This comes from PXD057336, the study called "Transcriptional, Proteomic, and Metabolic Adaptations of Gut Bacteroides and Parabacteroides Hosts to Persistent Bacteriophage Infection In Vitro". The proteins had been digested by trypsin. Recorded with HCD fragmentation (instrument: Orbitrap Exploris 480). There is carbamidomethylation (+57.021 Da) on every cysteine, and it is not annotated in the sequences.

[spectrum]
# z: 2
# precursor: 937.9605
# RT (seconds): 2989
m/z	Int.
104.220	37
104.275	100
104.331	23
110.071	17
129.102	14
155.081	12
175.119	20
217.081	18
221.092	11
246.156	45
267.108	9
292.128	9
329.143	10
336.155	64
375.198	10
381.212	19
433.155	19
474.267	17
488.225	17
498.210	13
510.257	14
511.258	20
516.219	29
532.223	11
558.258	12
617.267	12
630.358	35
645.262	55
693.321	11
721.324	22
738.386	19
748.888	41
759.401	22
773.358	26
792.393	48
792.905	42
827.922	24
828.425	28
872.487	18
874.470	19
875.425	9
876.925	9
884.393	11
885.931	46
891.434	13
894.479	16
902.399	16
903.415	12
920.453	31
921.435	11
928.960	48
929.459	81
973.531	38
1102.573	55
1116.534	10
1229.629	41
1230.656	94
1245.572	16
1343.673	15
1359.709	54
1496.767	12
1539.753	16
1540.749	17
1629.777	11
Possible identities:
- GYASHEKETLEGVVEAR [90%]
Modifications: none
Monoisotopic mass: 1873.9170 Da
Mass error: -5.6 ppm
Share of listed intensity explained: 54%
Cleavages seen: 14 of 16
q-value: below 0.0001
Observed mass: 1873.906 Da
Order not fixed by the main ion series: G1-Y2, G12-V13
Labelled peaks: 1230.66: y11, 929.46: precursor-NH3++, 645.26: b6, 1102.57: y10, 1359.71: y12, 928.96: precursor-H2O++, 246.16: y2, 748.89: y13++, 973.53: y9, 630.36: y6, 516.22: b5, 828.43: y15++ iso1, 773.36: b7, 827.92: y15++, 759.40: y7, 175.12: y1, 872.49: y8, 488.23: a5, 110.07: immonium H, 474.27: y4, 902.40: b8, 1245.57: b11, 498.21: b5-H2O, 1496.77: y13, 617.27: a6, 884.39: b8-H2O, 1629.78: b15, 221.09: b2, 375.20: y3, 1116.53: b10, 292.13: b3, 267.11: int(HE)
Another precursor seems to contribute: SETDVNPQIKGQQNPGY/2 at m/z 937.95, with 217.08: b2, 336.16: y3, 433.16: b4, 532.22: b5, 891.43: y8, 1229.63: y11, 1343.67: y12